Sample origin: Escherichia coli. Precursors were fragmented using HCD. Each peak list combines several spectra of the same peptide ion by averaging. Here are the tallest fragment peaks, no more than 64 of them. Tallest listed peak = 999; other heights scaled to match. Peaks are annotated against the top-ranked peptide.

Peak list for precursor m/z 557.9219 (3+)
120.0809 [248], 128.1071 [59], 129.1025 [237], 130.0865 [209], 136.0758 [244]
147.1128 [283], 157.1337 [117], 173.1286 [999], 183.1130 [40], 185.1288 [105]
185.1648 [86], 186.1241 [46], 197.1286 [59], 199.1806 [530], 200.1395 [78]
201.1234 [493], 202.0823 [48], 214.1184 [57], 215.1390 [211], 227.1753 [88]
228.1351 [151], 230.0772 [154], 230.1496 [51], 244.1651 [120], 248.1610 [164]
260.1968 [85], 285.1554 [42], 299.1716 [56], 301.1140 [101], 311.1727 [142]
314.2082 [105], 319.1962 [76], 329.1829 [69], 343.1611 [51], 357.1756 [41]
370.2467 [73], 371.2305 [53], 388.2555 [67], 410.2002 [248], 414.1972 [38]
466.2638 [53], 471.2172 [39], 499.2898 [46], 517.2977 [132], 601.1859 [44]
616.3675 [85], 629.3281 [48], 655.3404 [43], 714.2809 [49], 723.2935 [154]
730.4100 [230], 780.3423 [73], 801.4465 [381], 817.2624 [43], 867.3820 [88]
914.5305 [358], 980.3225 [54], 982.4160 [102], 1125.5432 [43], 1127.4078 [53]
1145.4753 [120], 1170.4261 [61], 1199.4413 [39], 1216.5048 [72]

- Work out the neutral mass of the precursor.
  The neutral mass is 1670.744 Da, from (m/z − 1.00728) × 3.

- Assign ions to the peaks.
  y(1) 147.1128; y(2) 248.1610; y(3) 319.1962; y(4) 466.2638; y(5) 629.3281; y(6) 780.3423; y(7) 867.3820; y(8) 982.4160; y(9) 1145.4753; y(10) 1216.5048; y(12)^2 723.2935; b(2) 227.1753; y(1)-18 129.1025; y(1)-17 130.0865; y(2)-18 230.1496; y(12)-18^2 714.2809; a(2) 199.1806; internal NDA 301.1140; internal IND 343.1611; internal INDA 414.1972; imm F 120.0809; imm Y 136.0758

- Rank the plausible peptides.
  LINDAYDSEYFATK and a sodium ion in place of a proton (+21.982 Da), position not fixed by the fragments [almost certain, 99%]

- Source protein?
  Glycerol kinase (glpK, P0A6F3), residues 323 to 336.

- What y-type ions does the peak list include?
  y1, y2, y3, y4, y5, y6, y7, y8, y9, y10 and y12.

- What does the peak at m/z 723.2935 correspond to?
  The peak at m/z 723.2935 is assigned to y(12)^2, which represents the last 12 residues (NDAYDSEYFATK), charge 2+.

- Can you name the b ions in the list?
  b2.